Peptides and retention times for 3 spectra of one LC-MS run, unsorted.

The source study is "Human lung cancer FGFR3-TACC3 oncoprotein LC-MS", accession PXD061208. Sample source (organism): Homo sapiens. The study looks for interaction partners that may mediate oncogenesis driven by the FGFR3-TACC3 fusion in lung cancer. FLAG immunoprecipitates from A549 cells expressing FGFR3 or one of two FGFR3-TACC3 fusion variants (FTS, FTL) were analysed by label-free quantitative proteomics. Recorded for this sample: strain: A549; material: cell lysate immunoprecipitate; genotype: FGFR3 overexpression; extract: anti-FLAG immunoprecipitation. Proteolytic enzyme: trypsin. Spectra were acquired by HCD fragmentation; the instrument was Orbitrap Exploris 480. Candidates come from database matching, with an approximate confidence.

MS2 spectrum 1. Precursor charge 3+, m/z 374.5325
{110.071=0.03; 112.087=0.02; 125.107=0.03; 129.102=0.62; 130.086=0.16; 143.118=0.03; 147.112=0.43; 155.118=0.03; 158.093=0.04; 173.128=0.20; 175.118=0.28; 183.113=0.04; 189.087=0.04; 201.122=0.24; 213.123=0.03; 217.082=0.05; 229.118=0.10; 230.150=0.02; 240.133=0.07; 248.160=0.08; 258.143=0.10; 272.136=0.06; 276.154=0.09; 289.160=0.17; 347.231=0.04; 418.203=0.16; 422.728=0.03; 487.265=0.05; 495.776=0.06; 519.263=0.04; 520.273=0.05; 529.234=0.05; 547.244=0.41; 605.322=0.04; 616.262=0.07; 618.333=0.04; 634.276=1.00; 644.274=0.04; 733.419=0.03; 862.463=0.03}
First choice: MKEKEEVTK
Probability correct: 99%
Peak assignments:
  147.112 y1
  248.160 y2
  347.231 y3
  605.322 y5
  733.419 y6
  862.463 y7
  495.776 y8^2
  129.102 y1-18
  130.086 y1-17
  230.150 y2-18
  422.728 y7-18^2
  487.265 y8-17^2
RT (min): 9.7

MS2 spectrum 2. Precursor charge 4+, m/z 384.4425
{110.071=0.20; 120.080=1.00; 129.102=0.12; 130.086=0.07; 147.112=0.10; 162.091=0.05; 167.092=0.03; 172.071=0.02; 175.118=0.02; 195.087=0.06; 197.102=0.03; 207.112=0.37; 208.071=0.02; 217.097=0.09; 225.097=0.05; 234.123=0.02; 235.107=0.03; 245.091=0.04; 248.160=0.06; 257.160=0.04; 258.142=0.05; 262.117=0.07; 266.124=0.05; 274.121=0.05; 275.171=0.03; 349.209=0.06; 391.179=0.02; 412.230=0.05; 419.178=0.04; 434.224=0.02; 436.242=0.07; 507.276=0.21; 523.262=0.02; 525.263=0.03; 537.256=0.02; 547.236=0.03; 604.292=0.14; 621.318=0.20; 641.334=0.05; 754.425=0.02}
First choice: SFSHGHQLTQHQK
Probability correct: 99%
Peak assignments:
  147.112 y1
  275.171 y2
  412.230 y3
  641.334 y5
  754.425 y6
  434.224 y11^3
  235.107 b2
  391.179 b7^2
  129.102 y1-18
  130.086 y1-17
  257.160 y2-18
  258.142 y2-17
  523.262 y4-17
  217.097 b2-18
  207.112 a2
  167.092 int. HG-28
  195.087 int. HG
  197.102 int. SH-28
  225.097 int. SH
  266.124 int. HQ
  419.178 int. SHGH
  110.071 imm. H
  120.080 imm. F
RT (min): 12.2

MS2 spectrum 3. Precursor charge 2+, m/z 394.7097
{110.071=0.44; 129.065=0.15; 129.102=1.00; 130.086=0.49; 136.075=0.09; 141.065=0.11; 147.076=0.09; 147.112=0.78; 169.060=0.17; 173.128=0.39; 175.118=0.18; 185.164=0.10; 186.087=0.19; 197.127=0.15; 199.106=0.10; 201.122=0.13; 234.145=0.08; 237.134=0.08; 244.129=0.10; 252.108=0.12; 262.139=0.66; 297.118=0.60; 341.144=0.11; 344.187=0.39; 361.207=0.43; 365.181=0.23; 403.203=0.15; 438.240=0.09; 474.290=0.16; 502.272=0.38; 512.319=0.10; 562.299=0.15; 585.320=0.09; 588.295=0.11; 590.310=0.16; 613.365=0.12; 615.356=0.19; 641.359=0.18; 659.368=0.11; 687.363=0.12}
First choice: EGQIVDK
Probability correct: 90%
Not ruled out: TPENLSK (5%)
The fragments do not clearly separate these candidates.
Peak assignments under the best match:
  147.112 y1
  262.139 y2
  361.207 y3
  474.290 y4
  659.368 y6
  129.102 y1-18
  130.086 y1-17
  244.129 y2-18
  585.320 y5-17
  641.359 y6-18
  169.060 b2-18
  297.118 b3-18
  186.087 int. GQ
RT (min): 13.2